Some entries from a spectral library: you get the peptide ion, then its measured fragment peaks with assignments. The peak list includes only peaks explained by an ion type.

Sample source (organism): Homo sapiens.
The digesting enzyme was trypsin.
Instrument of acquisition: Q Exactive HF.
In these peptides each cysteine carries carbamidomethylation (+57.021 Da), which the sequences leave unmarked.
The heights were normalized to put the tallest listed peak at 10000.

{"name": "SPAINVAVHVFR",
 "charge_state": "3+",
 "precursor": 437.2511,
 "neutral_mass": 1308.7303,
 "peaks": [[110.0718,2908,"H immonium"],[141.1025,2705,"int. PA-28"],[157.0974,7783,"a2"],[157.1336,5166,"int. AI-28"],[169.0973,3486,"int. PA"],[175.1193,1643,"y1"],[185.0925,4692,"b2"],[185.1283,1909,"int. AI"],[186.1239,3225,"int. NV-28"],[214.1175,1989,"int. NV"],[228.1342,2426,"a3"],[237.1346,539,"int. VH"],[238.1188,1116,"b3-18"],[256.1298,2861,"b3"],[279.6597,1164,"y4^2"],[282.1816,333,"int. PAI"],[285.1566,1194,"int. NVA"],[299.1709,3459,"int. AIN"],[322.1874,1630,"y2"],[327.2021,484,"int. INV"],[396.2246,900,"int. PAIN"],[398.2392,812,"int. AINV"],[414.2460,295,"y7^2"],[421.2568,3408,"y3"],[471.2726,372,"y8^2"],[483.2607,329,"b5"],[495.2905,525,"int. PAINV"],[527.8130,381,"y9^2"],[541.2869,379,"y4-17"],[558.3156,6274,"y4"],[566.3298,875,"int. PAINVA"],[582.3223,416,"b6"],[657.3836,5161,"y5"],[728.4208,10000,"y6"],[827.4916,2964,"y7"],[941.5359,3735,"y8"]]}
Match confidence: 99%